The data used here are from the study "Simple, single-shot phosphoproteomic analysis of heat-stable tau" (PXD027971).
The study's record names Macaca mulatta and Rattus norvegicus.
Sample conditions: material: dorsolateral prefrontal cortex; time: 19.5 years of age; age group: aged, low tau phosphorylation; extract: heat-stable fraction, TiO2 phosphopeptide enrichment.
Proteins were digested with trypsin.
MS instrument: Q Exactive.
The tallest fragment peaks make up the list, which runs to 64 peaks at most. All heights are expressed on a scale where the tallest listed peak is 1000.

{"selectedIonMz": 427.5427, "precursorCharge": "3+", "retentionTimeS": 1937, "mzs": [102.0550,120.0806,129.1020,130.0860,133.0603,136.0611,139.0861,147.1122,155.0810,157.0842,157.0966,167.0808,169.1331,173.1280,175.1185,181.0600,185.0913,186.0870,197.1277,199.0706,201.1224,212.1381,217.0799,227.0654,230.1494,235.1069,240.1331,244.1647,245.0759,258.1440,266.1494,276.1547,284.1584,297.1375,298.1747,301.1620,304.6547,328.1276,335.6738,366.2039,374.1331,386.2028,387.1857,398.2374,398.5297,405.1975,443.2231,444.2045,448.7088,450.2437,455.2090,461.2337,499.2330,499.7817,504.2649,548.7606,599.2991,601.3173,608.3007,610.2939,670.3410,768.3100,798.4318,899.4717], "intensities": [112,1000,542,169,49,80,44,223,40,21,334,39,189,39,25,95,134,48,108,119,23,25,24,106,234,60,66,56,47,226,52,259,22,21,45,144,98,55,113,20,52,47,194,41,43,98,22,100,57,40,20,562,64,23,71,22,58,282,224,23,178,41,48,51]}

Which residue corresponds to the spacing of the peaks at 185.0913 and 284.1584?
The gap comes to 99.0671. The residue that fits is valine (V), residue mass 99.0684.

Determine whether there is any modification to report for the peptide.
Yes, as follows: phosphorylation on S6.

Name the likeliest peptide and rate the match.
1) SPVTKS[Phospho]PVEEK 0.99

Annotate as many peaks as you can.
102.0550,immonium E
129.1020,y1-H2O
130.0860,y1-NH3
147.1122,y1
157.0966,a2
167.0808,b2-H2O
185.0913,b2
258.1440,y2-H2O
266.1494,b3-H2O
276.1547,y2
284.1584,b3
298.1747,internal-PVT
301.1620,y5++
335.6738,y6-H3PO4++
387.1857,y3-H2O
398.5297,y10+++
405.1975,y3
448.7088,y7++
450.2437,y8-H3PO4++
455.2090,internal-PVEE
499.2330,y8++
499.7817,y9-H3PO4++
504.2649,y4
548.7606,y9++
601.3173,y5
670.3410,y6-H3PO4
768.3100,y6
798.4318,y7-H3PO4
899.4717,y8-H3PO4